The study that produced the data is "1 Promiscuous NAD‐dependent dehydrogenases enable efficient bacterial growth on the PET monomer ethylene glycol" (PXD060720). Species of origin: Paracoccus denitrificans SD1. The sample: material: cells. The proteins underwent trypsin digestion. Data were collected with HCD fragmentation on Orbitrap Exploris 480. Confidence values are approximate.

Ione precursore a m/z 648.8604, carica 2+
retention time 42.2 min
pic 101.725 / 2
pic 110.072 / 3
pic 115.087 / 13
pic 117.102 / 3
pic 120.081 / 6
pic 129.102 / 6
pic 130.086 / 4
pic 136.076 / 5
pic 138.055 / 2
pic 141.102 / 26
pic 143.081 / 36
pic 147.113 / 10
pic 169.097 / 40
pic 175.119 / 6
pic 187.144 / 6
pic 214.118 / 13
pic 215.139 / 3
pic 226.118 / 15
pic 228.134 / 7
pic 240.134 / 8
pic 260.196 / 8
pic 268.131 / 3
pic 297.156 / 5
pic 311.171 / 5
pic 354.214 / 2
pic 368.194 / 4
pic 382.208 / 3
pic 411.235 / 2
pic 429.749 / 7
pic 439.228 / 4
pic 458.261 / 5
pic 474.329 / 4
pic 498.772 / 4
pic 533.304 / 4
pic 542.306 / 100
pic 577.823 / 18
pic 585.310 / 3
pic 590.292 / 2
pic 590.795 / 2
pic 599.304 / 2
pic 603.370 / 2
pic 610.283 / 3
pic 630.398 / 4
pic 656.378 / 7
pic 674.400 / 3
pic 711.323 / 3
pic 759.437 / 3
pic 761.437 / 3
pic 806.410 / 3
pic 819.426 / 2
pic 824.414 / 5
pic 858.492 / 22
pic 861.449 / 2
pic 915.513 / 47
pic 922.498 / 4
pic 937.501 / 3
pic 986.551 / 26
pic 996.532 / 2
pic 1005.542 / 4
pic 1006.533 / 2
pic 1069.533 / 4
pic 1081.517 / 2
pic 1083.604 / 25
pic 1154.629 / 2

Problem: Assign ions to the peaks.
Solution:
147.113  y1 +K
260.196  y2 +L
474.329  y4 +TI
603.370  y5 +E
761.437  y7 +SA
858.492  y8 +P
429.749  y8^2
915.513  y9 +G
458.261  y9^2
986.551  y10 +A
1083.604  y11 +P
542.306  y11^2
577.823  y12^2 +A
143.081  b2 +AA
214.118  b3 +A
311.171  b4 +P
382.208  b5 +A
439.228  b6 +G
129.102  y1-18
130.086  y1-17
533.304  y11-18^2
115.087  a2
354.214  a5
411.235  a6
141.102  int AP-28
169.097  int AP
187.144  int TI-28
215.139  int TI
226.118  int PAG
240.134  int AAP
297.156  int APAG
599.304  int PSAETI

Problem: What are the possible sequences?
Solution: AAAPAGPSAETILK
Confidence: 99%

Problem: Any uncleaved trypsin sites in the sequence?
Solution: No, none.